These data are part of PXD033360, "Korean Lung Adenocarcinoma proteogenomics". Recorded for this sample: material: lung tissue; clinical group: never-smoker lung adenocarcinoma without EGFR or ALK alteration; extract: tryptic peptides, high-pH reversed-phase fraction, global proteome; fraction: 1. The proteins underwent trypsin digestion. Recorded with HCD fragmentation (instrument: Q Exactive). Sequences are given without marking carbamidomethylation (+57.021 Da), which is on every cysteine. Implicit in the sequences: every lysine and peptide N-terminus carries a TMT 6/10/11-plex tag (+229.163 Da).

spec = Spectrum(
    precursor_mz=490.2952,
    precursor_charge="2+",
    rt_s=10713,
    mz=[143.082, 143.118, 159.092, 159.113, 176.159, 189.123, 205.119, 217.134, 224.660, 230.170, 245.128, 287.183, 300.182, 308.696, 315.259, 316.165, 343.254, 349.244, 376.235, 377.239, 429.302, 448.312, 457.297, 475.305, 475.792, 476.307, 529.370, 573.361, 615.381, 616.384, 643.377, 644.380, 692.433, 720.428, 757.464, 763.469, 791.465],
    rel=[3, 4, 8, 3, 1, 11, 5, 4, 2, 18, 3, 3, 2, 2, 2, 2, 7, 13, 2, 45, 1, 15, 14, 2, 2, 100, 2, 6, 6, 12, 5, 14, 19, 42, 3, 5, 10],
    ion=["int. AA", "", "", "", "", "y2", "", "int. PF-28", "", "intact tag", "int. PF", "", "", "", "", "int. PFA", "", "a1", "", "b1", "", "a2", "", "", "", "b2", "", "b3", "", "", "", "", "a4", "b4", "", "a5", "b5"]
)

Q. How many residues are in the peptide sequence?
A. Residues: 7.

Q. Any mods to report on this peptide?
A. Negative.

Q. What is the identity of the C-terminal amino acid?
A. Valine, V.

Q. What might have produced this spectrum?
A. FVPFAAV (confidence 95%)

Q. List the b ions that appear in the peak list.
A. b1, b2, b3, b4 and b5.

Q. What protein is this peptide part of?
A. Sideroflexin-1 (SFXN1, Q9H9B4), residues 179 to 185; the same sequence is also encoded elsewhere (other genes: 1).

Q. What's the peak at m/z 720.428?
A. m/z 720.428 corresponds to b4, i.e. the first 4 residues (FVPF), charge 1+.